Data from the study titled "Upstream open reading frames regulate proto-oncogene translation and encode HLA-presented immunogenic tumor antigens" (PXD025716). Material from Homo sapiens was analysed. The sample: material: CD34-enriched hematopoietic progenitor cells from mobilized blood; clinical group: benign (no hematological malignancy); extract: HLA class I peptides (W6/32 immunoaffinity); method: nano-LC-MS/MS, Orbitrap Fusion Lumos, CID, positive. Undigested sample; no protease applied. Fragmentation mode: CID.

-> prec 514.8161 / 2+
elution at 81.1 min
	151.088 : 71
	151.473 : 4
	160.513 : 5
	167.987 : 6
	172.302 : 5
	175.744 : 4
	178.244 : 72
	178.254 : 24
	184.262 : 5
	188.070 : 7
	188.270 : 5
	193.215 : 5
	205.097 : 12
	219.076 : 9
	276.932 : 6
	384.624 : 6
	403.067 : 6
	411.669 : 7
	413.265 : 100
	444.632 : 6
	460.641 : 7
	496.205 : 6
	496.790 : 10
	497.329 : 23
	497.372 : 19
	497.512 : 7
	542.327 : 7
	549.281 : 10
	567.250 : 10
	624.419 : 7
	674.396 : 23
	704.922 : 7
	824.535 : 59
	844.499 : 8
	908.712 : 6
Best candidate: ALAVLRSLW [almost certain]
Modified residues: none; Formula: C49H81N13O11; Theoretical neutral mass: 1027.6179 Da; Precursor error: -0.2 ppm; Bond coverage: 4 of 8; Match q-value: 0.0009; Source protein: Glycerol-3-phosphate acyltransferase 2, mitochondrial (GPAT2, Q6NUI2); Location: 355-363; Measured neutral mass: 1027.618 Da; Order taken from the database: A1-L2, A3-V4, L5-R6, S7-L8
Peak assignments: 205.097 = y1+, 624.419 = b6+, 674.396 = y5+, 824.535 = b8+, 844.499 = y7+